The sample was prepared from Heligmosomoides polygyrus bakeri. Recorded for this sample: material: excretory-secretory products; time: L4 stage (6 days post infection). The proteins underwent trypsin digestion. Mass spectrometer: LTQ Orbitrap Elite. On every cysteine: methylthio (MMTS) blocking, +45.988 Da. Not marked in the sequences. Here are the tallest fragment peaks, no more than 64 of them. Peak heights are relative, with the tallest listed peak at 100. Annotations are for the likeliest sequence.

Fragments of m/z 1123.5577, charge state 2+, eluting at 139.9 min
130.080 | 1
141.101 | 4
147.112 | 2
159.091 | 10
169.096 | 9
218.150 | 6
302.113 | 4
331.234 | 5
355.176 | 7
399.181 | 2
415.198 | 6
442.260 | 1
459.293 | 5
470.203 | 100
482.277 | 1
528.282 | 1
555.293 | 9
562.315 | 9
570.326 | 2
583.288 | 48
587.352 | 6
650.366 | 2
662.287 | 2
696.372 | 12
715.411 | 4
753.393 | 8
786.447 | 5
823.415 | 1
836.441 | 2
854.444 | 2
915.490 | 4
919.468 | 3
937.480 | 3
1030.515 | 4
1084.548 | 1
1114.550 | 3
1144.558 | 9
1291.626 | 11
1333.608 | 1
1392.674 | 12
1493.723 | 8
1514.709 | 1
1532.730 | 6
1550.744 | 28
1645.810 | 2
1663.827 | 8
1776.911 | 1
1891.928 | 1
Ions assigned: 141.101 = a2, 147.112 = y1, 159.091 = imm(W), 169.096 = b2, 218.150 = y2, 302.113 = internal WD, 331.234 = y3, 355.176 = b3, 415.198 = internal WDL, 459.293 = y4, 470.203 = b4, 528.282 = internal WDLL, 555.293 = a5, 570.326 = y5-NH3, 583.288 = b5, 587.352 = y5, 696.372 = b6, 715.411 = y6, 753.393 = b7, 786.447 = y7, 823.415 = y15-H2O(2+), 854.444 = b8, 915.490 = y8, 937.480 = b9-H2O, 1030.515 = y9, 1084.548 = b10-H2O, 1114.550 = prec-H2O(2+), 1144.558 = y10, 1291.626 = y11, 1392.674 = y12, 1493.723 = y13, 1532.730 = y14-H2O, 1550.744 = y14, 1645.810 = y15-H2O, 1663.827 = y15, 1776.911 = y16, 1891.928 = y17
Likeliest peptide: (+26.02)-AAWDLLGTTFNDEAQQQLAK
Est. probability: 0.90
Mods: an acetaldehyde adduct on the N-terminus
Share of listed intensity explained: 93%
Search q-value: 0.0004
Species: Heligmosomoides polygyrus